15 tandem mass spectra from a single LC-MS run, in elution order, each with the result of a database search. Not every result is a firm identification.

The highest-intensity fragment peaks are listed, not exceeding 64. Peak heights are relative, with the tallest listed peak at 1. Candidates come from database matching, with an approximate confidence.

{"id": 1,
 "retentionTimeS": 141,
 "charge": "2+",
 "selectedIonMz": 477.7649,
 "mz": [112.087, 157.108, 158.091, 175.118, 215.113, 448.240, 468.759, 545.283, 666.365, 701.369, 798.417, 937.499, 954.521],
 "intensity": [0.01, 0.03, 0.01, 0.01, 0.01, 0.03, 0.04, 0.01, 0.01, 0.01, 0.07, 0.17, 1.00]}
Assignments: imm R-NH3 112.09; y1-H2O 157.11; y1-NH3 158.09; y1 175.12; y2-NH3 215.11; precursor-H2O 2+ 468.76; y7 545.28; b8 666.37; y9 701.37; y10 798.42; precursor 954.52
Hits:
- RPGVGAGAGGR [0.90]

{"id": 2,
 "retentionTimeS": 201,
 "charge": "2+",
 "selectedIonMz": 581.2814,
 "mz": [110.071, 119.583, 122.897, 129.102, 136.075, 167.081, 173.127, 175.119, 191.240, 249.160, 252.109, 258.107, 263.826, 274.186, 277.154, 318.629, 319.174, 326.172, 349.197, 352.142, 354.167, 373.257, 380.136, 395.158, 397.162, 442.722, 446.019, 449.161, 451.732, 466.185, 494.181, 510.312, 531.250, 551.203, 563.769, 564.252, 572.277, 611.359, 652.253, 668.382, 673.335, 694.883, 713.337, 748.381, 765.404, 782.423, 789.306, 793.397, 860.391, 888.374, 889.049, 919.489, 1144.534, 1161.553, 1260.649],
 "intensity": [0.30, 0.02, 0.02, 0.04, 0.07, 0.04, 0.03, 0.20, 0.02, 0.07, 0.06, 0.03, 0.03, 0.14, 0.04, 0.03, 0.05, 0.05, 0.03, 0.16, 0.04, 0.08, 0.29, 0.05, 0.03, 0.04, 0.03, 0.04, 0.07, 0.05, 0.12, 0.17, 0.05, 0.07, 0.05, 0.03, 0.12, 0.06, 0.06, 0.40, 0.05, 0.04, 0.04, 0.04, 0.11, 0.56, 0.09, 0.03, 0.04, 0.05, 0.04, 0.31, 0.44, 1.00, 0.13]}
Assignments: imm H 110.07; y1 175.12; internal-HN 252.11; y2 274.19; a3 352.14; y3 373.26; b3 380.14; b7 2+ 395.16; y8-NH3 2+ 451.73; a4 466.19; b4 494.18; y4 510.31; b5 551.20; precursor-H2O 2+ 572.28; y5 611.36; b6 652.25; y6 668.38; y7-NH3 765.40; y7 782.42; b7 789.31; b8 888.37; y8 919.49; precursor 1161.55
Hits:
- [Gln->pyro-Glu]-QMHNGTHVVR [0.99]

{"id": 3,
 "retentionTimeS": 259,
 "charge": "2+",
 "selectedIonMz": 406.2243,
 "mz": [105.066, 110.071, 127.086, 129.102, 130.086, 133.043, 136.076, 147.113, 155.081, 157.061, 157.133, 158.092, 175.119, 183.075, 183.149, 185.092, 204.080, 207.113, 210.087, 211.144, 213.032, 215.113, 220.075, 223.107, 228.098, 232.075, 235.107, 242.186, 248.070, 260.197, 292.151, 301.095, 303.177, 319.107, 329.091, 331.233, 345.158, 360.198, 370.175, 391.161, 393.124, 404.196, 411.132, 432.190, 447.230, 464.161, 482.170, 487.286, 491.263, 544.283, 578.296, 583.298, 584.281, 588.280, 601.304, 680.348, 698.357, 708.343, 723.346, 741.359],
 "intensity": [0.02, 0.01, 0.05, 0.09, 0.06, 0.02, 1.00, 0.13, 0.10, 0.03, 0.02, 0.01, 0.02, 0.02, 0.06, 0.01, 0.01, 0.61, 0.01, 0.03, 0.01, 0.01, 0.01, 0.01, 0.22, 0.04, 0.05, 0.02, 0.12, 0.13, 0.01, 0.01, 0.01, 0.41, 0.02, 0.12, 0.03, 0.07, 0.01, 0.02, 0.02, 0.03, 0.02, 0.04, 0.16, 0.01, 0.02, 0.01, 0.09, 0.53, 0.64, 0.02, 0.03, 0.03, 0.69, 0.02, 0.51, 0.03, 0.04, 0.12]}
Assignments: y1-NH3 158.09; y1 175.12; a2 183.15; b2 211.14; y2-NH3 215.11; y7-H2O 2+ 292.15; y3 303.18; y4 360.20; y5 447.23; b6-H2O 491.26; y6 544.28; y7-H2O 583.30; y7-NH3 584.28; y7 601.30; y8-H2O 680.35; y8 698.36
Hits:
- LPGPSGAGR [0.99]

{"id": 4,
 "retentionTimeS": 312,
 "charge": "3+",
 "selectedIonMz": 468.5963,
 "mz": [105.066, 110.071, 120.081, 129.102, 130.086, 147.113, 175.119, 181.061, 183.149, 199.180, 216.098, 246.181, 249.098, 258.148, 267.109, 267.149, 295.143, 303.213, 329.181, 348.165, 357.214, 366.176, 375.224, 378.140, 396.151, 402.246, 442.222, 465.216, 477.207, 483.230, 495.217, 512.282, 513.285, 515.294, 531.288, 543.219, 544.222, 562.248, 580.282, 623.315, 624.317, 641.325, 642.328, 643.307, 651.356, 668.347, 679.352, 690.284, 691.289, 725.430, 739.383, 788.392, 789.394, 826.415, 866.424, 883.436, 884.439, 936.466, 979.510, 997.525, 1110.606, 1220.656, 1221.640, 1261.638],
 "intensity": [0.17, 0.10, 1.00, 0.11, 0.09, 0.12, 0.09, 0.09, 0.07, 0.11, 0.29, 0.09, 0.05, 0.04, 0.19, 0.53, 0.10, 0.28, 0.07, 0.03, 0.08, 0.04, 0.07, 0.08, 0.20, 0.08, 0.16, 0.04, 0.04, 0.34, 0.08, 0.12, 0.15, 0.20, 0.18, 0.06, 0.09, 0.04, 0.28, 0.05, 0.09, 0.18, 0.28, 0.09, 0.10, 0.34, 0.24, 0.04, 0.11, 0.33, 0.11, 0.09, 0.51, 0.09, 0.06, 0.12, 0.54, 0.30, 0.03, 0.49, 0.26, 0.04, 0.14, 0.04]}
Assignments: y1 175.12; y4 2+ 258.15; y2 303.21; b4-H2O 465.22; b4 483.23; y4 515.29; b5 580.28; a6 651.36; b6 679.35; y6 725.43
Hits:
- RPNDPVPIPDKR [0.99]
Probable second peptide in the scan: FFEHEVK (2+, m/z 468.23): y1 147.11; y2 246.18; b2 295.14; y3 375.22; y4 512.28; y5 641.33; b5 690.28; y6 788.39

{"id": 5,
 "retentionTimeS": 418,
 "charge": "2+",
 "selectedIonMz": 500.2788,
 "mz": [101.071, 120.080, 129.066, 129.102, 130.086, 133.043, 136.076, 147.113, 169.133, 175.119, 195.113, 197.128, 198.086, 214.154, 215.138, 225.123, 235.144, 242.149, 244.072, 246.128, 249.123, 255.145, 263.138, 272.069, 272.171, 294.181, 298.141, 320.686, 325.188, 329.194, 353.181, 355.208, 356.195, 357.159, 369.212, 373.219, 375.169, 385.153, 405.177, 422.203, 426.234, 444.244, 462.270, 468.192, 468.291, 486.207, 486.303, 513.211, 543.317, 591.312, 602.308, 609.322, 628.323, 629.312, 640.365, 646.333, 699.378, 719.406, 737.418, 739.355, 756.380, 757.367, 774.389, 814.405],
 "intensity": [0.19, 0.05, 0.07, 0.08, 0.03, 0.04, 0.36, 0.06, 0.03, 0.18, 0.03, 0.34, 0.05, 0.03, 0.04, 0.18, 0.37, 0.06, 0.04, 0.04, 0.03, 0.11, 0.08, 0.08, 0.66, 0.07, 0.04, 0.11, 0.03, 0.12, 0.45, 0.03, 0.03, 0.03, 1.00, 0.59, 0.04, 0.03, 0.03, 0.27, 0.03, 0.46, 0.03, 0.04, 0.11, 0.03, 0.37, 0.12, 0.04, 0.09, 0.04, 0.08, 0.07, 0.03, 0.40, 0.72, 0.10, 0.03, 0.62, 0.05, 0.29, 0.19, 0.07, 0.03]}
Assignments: y1-H2O 129.10; y1-NH3 130.09; imm Y 136.08; y1 147.11; a2 235.14; b2 263.14; internal-PPV 294.18; internal-PAE 298.14; y6 2+ 320.69; y7 2+ 369.21; y4-H2O 426.23; y4 444.24; internal-PPVPA 462.27; y5 543.32; internal-PPVPAE 591.31; y6 640.37; y7-H2O 719.41; y7 737.42
Hits:
- VYPPVPAEK [0.98]

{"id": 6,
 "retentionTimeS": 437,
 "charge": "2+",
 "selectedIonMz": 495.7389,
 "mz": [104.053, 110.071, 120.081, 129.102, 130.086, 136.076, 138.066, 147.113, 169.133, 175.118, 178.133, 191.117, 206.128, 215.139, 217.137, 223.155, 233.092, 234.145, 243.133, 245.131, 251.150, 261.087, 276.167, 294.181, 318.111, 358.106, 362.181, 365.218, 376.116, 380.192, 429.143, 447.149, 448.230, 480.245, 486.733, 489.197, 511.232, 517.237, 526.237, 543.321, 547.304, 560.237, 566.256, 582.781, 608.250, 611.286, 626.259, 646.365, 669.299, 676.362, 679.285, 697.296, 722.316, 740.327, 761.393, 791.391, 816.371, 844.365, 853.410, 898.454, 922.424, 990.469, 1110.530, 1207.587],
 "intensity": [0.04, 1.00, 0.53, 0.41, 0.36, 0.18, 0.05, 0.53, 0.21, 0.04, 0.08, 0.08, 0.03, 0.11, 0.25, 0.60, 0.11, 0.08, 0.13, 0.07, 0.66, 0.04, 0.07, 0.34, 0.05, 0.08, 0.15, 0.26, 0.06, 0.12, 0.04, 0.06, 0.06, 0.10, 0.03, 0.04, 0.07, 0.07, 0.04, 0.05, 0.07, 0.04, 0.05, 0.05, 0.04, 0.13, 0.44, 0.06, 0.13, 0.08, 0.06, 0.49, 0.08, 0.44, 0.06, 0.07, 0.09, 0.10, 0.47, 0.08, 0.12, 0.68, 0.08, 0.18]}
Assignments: imm M 104.05; imm H 110.07; imm F 120.08; y1-H2O 129.10; y1-NH3 130.09; y1 147.11; internal-LE-CO 215.14; a2 223.16; internal-LE 243.13; b2 251.15; y2 294.18; internal-MDA 318.11; internal-EMD-H2O 358.11; b3-H2O 362.18; y3 365.22; internal-EMD 376.12; b3 380.19; y4 480.25; precursor-H2O 2+ 486.73; internal-LEMD 489.20; b4 511.23; b5-H2O 608.25; y5 611.29; b5 626.26; a6 669.30; b6-H2O 679.29; b6 697.30; y6-H2O 722.32; y6 740.33; a7 816.37; b7 844.37; y7 853.41; precursor 990.47
Hits:
- HLEMDAFK [0.99]

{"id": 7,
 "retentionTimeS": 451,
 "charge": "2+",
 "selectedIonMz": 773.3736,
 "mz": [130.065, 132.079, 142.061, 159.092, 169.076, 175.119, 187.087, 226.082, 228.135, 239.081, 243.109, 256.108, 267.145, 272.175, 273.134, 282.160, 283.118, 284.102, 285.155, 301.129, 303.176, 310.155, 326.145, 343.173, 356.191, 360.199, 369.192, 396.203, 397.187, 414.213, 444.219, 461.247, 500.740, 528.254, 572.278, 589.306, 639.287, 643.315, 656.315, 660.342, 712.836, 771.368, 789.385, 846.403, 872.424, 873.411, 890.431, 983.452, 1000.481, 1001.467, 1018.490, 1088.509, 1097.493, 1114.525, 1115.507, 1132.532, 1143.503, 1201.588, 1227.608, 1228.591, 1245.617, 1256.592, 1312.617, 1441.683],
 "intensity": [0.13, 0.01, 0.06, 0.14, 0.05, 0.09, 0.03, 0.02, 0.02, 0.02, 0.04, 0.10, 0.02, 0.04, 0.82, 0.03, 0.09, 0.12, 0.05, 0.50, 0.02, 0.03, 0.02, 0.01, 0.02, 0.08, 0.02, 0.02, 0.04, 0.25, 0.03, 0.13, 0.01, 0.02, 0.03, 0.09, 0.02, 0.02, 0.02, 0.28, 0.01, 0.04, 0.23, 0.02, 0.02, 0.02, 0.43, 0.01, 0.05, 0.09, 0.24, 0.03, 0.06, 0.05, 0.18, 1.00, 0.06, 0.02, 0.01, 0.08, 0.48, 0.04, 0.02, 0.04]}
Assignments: imm W 159.09; y1 175.12; internal-IN 228.14; internal-NQ 243.11; a2 273.13; b2-H2O 283.12; b2-NH3 284.10; b2 301.13; y2 303.18; y3-NH3 343.17; internal-INQ 356.19; y3 360.20; b3-H2O 396.20; b3-NH3 397.19; b3 414.21; y4-NH3 444.22; y4 461.25; y9-H2O 2+ 500.74; b4 528.25; y5-NH3 572.28; y5 589.31; b5-NH3 639.29; y6-NH3 643.32; b5 656.32; y6 660.34; y7-H2O 771.37; y7 789.39; y8-H2O 872.42; y8-NH3 873.41; y8 890.43; y9-H2O 1000.48; y9-NH3 1001.47; y9 1018.49; y10-H2O 1114.53; y10-NH3 1115.51; y10 1132.53; y11-H2O 1227.61; y11-NH3 1228.59; y11 1245.62
Hits:
- NWINQTEAQTGQR [0.99]

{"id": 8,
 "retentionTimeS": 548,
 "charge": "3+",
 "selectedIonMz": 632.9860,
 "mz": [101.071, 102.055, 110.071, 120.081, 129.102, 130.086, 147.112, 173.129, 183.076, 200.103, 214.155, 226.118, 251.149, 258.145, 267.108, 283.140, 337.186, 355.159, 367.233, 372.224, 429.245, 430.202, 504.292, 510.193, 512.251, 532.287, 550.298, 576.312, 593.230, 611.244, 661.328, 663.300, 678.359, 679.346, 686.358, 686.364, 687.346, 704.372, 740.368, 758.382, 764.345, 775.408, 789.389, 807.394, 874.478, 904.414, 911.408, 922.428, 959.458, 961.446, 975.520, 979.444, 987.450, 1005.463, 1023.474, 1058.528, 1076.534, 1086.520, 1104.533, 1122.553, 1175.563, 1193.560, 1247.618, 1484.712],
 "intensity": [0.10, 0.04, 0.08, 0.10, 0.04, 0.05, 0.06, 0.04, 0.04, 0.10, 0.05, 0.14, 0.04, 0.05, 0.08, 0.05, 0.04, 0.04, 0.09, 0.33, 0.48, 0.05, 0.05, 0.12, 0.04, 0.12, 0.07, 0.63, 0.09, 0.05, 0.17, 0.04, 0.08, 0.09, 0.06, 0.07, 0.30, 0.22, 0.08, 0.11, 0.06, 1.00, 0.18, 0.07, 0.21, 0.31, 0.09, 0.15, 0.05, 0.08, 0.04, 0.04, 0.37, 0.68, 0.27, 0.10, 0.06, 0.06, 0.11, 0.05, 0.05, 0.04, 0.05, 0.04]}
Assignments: imm Q 101.07; a1 102.06; imm H 110.07; imm F 120.08; y1-H2O 129.10; y1-NH3 130.09; y1 147.11; internal-AQ 200.10; internal-PQ 226.12; internal-IH 251.15; y2-NH3 258.15; internal-HE 267.11; internal-GPQ 283.14; y3 372.22; y4 429.25; internal-HEQD 510.19; b5-H2O 532.29; b5 550.30; y5 576.31; b12 2+ 661.33; b6 679.35; y6-NH3 687.35; y6 704.37; y7-NH3 758.38; y7 775.41; b7-H2O 789.39; b7 807.39; y8 874.48; b8-H2O 904.41; b8 922.43; y9 975.52; b9-H2O 1005.46; b9 1023.47; b10-H2O 1104.53; b10 1122.55; b11-H2O 1175.56; b11 1193.56; y13 1484.71
Hits:
- EGLIHEQDTVAQFGPQK [0.99]

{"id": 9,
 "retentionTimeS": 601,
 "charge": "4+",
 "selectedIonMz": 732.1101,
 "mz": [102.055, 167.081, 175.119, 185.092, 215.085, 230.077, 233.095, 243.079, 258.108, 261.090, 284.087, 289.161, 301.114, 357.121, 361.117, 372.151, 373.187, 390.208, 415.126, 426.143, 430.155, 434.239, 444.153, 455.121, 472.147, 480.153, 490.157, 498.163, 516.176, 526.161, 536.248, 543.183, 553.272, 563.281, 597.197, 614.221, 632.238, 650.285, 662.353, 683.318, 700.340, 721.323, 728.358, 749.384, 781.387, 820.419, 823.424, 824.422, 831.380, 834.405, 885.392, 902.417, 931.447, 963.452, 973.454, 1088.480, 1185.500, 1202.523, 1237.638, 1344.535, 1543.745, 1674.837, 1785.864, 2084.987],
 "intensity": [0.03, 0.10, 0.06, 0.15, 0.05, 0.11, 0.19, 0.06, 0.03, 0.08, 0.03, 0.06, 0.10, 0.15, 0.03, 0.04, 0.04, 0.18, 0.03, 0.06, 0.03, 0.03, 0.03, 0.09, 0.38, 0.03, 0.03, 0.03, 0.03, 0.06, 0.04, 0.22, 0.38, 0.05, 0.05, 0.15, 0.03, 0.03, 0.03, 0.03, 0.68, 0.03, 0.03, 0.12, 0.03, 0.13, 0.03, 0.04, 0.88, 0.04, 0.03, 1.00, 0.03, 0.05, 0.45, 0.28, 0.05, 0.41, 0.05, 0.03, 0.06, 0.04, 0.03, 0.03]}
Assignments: imm E 102.06; y3 434.24; y4 563.28; y5 662.35; b6 728.36; y6 749.38; b14 2+ 781.39; y7 820.42; b7-H2O 823.42; b7-NH3 824.42; y8-NH3 931.45; b14-H2O 1543.75; b15 1674.84; b16-H2O 1785.86; y19 2084.99
Hits:
- QKDNLELPSAEHQAIESSQASVETWK [0.90]

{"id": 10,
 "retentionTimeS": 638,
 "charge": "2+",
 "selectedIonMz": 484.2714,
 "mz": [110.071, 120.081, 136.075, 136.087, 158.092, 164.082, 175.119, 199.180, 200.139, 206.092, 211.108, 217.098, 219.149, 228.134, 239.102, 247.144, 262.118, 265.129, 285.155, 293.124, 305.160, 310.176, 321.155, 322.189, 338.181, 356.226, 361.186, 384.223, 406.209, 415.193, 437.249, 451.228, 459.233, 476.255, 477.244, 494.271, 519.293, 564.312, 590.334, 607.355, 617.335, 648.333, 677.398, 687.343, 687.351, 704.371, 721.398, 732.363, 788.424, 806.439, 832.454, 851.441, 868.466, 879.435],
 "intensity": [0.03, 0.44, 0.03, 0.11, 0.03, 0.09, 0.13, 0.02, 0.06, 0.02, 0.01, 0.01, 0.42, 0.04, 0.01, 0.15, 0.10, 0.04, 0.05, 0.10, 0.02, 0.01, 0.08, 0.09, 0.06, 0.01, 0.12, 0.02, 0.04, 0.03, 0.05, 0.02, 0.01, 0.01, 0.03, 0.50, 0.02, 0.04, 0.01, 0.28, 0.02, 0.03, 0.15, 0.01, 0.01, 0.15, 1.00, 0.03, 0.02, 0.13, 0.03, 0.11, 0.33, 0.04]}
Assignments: imm F 120.08; imm Y 136.08; y1-NH3 158.09; y1 175.12; internal-NL-CO 200.14; a2 219.15; internal-NL 228.13; b2 247.14; internal-FN 262.12; internal-NLG 285.16; y2-NH3 321.16; y2 338.18; b3 361.19; internal-NLGV 384.22; y3 437.25; y4-NH3 477.24; y4 494.27; y5-NH3 590.33; y5 607.36; y6-NH3 704.37; y6 721.40; y7-NH3 851.44; y7 868.47
Hits:
- VFNLGVYR [0.99]

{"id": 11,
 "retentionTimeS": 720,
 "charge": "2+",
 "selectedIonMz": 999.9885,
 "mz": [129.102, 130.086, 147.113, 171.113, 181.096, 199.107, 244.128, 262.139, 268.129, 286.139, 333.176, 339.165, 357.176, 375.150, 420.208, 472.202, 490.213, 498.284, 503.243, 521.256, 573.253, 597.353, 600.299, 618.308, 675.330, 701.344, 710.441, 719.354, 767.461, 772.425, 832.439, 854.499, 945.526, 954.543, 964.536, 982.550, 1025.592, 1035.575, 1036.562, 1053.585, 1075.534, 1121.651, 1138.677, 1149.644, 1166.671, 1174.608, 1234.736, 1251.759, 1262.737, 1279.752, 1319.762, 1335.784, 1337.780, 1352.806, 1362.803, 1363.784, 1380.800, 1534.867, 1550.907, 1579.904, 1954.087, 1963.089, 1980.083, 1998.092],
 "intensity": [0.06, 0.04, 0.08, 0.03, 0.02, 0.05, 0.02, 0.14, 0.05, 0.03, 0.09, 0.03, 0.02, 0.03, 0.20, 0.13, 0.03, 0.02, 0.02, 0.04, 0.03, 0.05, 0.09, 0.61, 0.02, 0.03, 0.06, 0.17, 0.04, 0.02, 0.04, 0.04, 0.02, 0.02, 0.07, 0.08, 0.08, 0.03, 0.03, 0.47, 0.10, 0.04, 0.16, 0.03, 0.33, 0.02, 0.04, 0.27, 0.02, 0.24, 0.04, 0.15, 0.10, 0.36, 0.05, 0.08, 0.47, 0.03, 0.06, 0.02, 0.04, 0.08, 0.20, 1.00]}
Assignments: y7 772.43; y10 1075.53; y11 1174.61
Hits:
- SGIDSLDHVTSDAVELANR [0.60]

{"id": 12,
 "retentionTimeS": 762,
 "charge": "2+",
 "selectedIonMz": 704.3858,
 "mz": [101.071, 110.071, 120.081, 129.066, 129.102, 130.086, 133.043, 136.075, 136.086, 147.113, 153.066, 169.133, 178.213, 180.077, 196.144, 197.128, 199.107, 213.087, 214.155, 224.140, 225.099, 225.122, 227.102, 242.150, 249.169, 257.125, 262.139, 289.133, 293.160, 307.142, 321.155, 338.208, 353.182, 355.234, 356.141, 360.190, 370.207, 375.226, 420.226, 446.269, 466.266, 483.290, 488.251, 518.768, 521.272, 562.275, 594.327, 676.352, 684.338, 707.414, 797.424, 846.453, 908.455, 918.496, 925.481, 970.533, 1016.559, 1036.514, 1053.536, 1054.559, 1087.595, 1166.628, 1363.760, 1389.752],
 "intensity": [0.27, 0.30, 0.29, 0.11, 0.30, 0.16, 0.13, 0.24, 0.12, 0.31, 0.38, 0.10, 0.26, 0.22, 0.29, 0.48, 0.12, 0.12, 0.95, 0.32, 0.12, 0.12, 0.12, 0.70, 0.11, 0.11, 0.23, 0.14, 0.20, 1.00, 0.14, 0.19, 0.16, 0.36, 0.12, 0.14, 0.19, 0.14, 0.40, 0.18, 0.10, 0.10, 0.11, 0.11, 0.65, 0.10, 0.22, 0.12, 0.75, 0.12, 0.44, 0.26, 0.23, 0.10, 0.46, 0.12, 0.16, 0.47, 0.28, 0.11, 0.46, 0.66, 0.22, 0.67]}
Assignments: a1 101.07; y1-H2O 129.10; y1-NH3 130.09; imm C(cam) 133.04; imm Y 136.08; y1 147.11; a2 214.16; b2-H2O 224.14; b2-NH3 225.12; b2 242.15; internal-QQ 257.13; y2-H2O 289.13; y2 307.14; b3-NH3 338.21; b3 355.23; internal-LQQ 370.21; y3 420.23; b4-NH3 466.27; b4 483.29; y4 521.27; b5-NH3 594.33; y5 684.34; b6-NH3 707.41; y6 797.42; y7-NH3 908.46; y7 925.48; b8-H2O 970.53; y8-NH3 1036.51; y8 1053.54; y9 1166.63
Hits:
- QLLQQLYTLC[Carbamidomethyl]K [0.99]

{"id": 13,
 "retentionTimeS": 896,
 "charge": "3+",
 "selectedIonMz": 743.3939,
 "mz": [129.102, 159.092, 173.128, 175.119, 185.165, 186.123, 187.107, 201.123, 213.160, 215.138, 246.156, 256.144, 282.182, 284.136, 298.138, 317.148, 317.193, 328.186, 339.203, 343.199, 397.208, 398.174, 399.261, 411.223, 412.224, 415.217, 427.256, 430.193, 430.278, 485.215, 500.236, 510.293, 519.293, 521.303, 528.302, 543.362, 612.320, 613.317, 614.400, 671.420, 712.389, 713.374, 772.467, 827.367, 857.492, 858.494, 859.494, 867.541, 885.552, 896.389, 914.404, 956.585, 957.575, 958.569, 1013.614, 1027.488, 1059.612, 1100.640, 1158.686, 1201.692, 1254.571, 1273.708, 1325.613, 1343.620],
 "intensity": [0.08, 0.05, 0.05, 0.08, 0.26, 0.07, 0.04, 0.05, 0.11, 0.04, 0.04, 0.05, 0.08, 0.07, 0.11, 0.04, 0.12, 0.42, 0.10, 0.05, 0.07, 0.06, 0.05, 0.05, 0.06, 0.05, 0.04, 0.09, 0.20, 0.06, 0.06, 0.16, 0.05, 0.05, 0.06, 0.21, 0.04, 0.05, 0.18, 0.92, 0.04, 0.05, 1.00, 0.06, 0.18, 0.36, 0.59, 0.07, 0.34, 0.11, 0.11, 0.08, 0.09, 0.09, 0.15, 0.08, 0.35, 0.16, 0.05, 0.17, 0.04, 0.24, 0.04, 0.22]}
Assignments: imm W 159.09; internal-SI-CO 173.13; y1 175.12; b2 186.12; internal-SI 201.12; internal-IT 215.14; y2 246.16; b3-NH3 298.14; internal-TSGA 317.15; y3 317.19; internal-GALT 343.20; b4 430.19; y4 430.28; internal-PWNS 485.22; y5 543.36; y6 614.40; y7 671.42; y8 772.47; b7 827.37; y9-H2O 867.54; y9 885.55; b8-H2O 896.39; b8 914.40; y10 956.59; y11 1013.61; b9 1027.49; y12 1100.64; y13 1201.69; b12-H2O 1254.57; b13-H2O 1325.61; b13 1343.62
Hits:
- GKEDPWNSITSGALTGAILAAR [0.99]

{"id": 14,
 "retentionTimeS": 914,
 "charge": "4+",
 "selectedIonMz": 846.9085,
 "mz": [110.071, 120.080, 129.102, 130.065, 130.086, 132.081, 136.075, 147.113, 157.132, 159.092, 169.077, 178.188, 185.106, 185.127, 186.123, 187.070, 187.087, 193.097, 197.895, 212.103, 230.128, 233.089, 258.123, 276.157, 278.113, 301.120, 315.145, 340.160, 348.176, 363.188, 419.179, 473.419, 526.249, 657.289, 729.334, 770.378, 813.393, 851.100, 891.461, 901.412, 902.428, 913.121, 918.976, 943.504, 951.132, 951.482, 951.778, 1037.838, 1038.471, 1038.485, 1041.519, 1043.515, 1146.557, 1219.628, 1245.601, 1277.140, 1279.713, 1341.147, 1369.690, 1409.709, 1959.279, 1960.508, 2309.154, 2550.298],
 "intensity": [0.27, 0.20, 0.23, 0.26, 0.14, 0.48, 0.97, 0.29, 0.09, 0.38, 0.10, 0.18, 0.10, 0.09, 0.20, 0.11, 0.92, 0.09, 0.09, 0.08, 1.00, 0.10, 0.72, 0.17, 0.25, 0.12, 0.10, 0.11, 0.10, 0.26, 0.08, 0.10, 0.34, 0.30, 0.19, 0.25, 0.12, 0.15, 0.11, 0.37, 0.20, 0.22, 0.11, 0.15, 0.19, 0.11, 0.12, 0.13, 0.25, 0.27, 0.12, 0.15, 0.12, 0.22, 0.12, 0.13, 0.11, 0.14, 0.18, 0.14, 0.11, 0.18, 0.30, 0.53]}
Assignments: imm H 110.07; imm F 120.08; y1-H2O 129.10; y1-NH3 130.09; imm Y 136.08; y1 147.11; imm W 159.09; internal-GE 187.07; a2 230.13; b2 258.12; y2 276.16; internal-YN 278.11; b3 315.15; y3 363.19; y4 526.25; y5 657.29; y12 2+ 729.33; y6 770.38; b15-NH3 2+ 813.39; y7 901.41; y8 1038.47; y20-NH3 2+ 1146.56; y20 2309.15; y22 2550.30
Hits:
- AWGGYNGELQSLRPILGDFSNAHMIMYSEK [0.90]

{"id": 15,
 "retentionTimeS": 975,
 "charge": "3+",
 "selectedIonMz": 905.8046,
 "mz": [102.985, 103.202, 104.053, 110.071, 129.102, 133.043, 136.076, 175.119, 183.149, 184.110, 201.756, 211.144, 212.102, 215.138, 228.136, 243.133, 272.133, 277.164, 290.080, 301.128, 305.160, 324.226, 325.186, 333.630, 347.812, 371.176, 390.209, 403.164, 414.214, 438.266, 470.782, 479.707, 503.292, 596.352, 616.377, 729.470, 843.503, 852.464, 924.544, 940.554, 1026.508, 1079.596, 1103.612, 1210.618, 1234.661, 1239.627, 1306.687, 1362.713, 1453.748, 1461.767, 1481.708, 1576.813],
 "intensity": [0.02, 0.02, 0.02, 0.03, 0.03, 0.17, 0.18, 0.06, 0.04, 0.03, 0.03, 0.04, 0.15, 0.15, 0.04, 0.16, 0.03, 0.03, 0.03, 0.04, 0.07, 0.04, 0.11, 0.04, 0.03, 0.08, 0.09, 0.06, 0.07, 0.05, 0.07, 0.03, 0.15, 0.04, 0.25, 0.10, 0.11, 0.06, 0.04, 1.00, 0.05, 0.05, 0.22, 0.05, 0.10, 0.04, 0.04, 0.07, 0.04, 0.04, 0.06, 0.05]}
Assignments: imm M 104.05; imm H 110.07; imm C(cam) 133.04; imm Y 136.08; y1 175.12; internal-PL-CO 183.15; internal-PL 211.14; internal-PN 212.10; a2 215.14; internal-NI 228.14; b2 243.13; y2-NH3 272.13; internal-EC[Carbamidomethyl] 290.08; internal-YH 301.13; internal-PLI 324.23; internal-PNI 325.19; internal-C[Carbamidomethyl]PL 371.18; y3 390.21; b3 403.16; internal-IYH 414.21; y8 2+ 470.78; y4 503.29; y5 616.38; y7 843.50; y8 940.55; b8 1026.51; y9 1103.61; y10 1234.66; y12 1362.71; y14 1576.81
Hits:
- IEC[Carbamidomethyl]PLIYHLDVGAMYPNIILTNR [0.99]

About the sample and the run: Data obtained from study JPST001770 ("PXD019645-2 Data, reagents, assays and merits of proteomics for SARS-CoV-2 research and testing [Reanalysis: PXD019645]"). Protein cleavage by trypsin. Analysis was carried out on Orbitrap Fusion Lumos.